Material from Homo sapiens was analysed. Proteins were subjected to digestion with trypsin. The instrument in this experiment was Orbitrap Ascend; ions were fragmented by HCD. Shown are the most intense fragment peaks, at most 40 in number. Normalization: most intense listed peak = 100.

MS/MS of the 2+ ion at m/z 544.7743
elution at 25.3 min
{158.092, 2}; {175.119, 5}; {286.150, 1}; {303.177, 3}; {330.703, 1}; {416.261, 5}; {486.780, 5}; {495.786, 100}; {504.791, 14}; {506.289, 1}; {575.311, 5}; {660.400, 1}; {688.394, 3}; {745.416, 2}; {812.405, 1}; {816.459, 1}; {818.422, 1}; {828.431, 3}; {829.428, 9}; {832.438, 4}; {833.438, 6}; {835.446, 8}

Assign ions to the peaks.
175.119 -> y1 | 303.177 -> y3 | 416.261 -> y4 | 506.289 -> b2 | 158.092 -> y1-NH3 | 286.150 -> y3-NH3 | 575.311 -> b3-H3PO4 | 688.394 -> b4-H3PO4 | 745.416 -> b5-H3PO4 | 816.459 -> b6-H3PO4 | 495.786 -> parent-H3PO4²⁺

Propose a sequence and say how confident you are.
{"(tmtpro)-SNS(ph)IGAR": 0.95}

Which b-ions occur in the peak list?
b2.

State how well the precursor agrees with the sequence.
The calculated m/z equals 544.7747; accordingly, the error equals -0.7 ppm.

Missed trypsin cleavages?
No site was missed.